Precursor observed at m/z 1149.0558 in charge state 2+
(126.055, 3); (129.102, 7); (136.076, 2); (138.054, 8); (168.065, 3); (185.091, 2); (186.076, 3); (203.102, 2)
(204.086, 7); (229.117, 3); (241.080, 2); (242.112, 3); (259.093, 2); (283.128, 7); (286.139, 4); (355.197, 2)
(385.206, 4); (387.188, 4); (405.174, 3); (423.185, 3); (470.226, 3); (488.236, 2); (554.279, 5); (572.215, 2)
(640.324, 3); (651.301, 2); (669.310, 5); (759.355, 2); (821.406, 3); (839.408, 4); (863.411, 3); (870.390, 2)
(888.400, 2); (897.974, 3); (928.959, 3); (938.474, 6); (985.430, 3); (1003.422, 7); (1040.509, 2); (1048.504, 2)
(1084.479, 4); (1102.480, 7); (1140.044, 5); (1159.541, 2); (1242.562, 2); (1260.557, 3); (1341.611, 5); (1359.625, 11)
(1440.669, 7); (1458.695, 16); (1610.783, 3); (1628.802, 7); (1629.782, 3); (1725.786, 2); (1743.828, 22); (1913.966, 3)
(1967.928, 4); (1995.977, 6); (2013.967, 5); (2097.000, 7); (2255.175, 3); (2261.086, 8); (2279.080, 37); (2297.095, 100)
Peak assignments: [(283.13, "y2"), (554.28, "y5"), (669.31, "y6"), (839.41, "y8"), (938.47, "y9"), (897.97, "y17 2+"), (259.09, "b2"), (759.36, "b6"), (888.40, "b7"), (1003.42, "b8"), (1102.48, "b9"), (1260.56, "b11"), (1359.63, "b12"), (1458.70, "b13"), (1628.80, "b15"), (1743.83, "b16"), (928.96, "b17 2+"), (423.19, "y4-H2O"), (651.30, "y6-H2O"), (821.41, "y8-H2O"), (241.08, "b2-H2O"), (870.39, "b7-H2O"), (1084.48, "b9-H2O"), (1242.56, "b11-H2O"), (1341.61, "b12-H2O"), (1440.67, "b13-H2O"), (1610.78, "b15-H2O"), (863.41, "b16-H2O 2+"), (1140.04, "p-H2O 2+"), (2297.10, "p"), (286.14, "internal GID"), (385.21, "internal VGID"), (387.19, "internal DLGT"), (136.08, "Imm-Y")]
Putative peptide: EEEDKKEDVGTVVGIDLGTTY (confidence 0.99)
Molecular formula: C98H157N23O40; From protein: Endoplasmic reticulum chaperone BiP (Hspa5, P20029); Residues: 20-40; Order not fixed by the main ion series: E3-D4, G10-T11, G14-I15, G18-T19, T20-Y21

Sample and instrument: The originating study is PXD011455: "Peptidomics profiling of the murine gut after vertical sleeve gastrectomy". Taxonomy: Mus musculus. Recorded for this sample: extract: 80% acetonitrile supernatant, HLB solid phase extraction, reduced and alkylated peptides. No protease was added before measurement. Measurements were performed with Q Exactive as the instrument.